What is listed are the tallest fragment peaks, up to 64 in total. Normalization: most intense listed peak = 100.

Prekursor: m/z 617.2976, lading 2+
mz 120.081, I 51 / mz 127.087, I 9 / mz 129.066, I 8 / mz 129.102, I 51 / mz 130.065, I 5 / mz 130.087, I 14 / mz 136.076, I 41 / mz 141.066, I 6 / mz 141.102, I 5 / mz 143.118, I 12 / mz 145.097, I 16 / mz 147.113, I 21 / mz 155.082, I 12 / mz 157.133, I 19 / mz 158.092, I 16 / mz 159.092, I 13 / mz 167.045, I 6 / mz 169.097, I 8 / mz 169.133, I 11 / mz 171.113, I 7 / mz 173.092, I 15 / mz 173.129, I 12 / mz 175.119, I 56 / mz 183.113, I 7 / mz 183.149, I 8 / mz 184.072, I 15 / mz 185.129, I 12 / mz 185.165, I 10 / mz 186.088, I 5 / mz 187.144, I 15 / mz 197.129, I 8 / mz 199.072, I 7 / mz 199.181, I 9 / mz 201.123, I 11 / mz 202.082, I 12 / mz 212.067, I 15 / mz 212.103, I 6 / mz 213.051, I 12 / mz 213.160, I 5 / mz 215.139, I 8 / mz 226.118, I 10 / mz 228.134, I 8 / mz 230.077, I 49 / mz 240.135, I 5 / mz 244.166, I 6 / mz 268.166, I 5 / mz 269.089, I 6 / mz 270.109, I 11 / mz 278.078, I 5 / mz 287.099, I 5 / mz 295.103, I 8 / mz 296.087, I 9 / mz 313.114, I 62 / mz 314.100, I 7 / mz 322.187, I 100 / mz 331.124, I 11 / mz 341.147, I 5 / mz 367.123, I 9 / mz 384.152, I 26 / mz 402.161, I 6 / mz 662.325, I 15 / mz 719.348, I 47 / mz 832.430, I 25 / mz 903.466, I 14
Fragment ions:
175.119,y1
322.187,y2
662.325,y5
719.348,y6
832.430,y7
903.466,y8
230.077,b2
331.124,b3
402.161,b4
158.092,y1-NH3
212.067,b2-H2O
213.051,b2-NH3
313.114,b3-H2O
314.100,b3-NH3
384.152,b4-H2O
202.082,a2
127.087,GP-CO internal
143.118,IG-CO internal
145.097,TA-CO internal
155.082,GP internal
157.133,AI-CO internal
171.113,IG internal
173.092,TA internal
185.129,AI internal
226.118,PQ internal
268.166,IGP internal
341.147,PQD internal
120.081,immonium F
Suggested sequence: NDTAIGPQDFR
Match confidence: near certain, 99%
Modifications: none | Chemical formula: C52H80N16O19 | Theoretical neutral mass: 1232.5786 Da | Backbone bonds with an ion: 7 of 10 | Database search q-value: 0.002 | Residues whose order the peaks leave open: N1-D2, P7-D9

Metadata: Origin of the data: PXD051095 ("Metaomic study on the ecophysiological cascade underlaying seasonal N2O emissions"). Experimental condition: organism: wastewater treatment plant microbial community; extract: total protein, tryptic peptides. Peptides were generated by digestion with trypsin. Spectra were acquired by HCD fragmentation; the instrument was Q Exactive Plus.